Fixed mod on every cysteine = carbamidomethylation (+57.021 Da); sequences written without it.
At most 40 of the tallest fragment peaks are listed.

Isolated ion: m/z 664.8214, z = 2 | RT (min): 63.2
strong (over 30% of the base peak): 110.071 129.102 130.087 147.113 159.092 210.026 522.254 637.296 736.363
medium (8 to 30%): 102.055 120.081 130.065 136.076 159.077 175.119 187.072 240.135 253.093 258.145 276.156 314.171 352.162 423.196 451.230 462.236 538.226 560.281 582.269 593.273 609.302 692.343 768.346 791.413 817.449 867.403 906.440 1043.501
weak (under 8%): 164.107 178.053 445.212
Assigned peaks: 147.113 y1, 276.156 y2, 462.236 y3, 593.273 y4, 692.343 y5, 791.413 y6, 906.440 y7, 1043.501 y8, 522.254 y8 2+, 187.072 b2, 423.196 b4, 538.226 b5, 637.296 b6, 736.363 b7, 867.403 b8, 129.102 y1-H2O, 130.087 y1-NH3, 445.212 y3-NH3, 159.077 a2, 258.145 a3, 609.302 a6, 253.093 internal HD, 314.171 internal DVV, 352.162 internal VHD, 451.230 internal VHDV, 102.055 imm E, 110.071 imm H, 159.092 imm W
Matches:
1) DAVHDVVMWEK, very high
Modifications: none
Calculated monoisotopic mass: 1327.6231 Da
Precursor mass error: +3.9 ppm
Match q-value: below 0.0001
Species: Toxoplasma gondii
Neutral mass: 1327.628 Da

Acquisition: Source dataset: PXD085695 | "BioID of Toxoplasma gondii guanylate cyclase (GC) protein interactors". Species sampled: Toxoplasma gondii RH. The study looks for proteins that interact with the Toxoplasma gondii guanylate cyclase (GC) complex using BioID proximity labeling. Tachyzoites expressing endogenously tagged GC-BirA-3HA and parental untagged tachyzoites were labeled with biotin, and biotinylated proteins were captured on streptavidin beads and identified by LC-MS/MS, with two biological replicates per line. Sample details: strain: RH; material: tachyzoites (purified from human foreskin fibroblasts); treatment: biotin 160 µM; time: 18 h; medium: D10 medium on human foreskin fibroblasts; extract: streptavidin pull-down of biotinylated proteins, on-bead trypsin digest. Enzyme used for proteolysis: trypsin. The spectra were recorded on Q Exactive.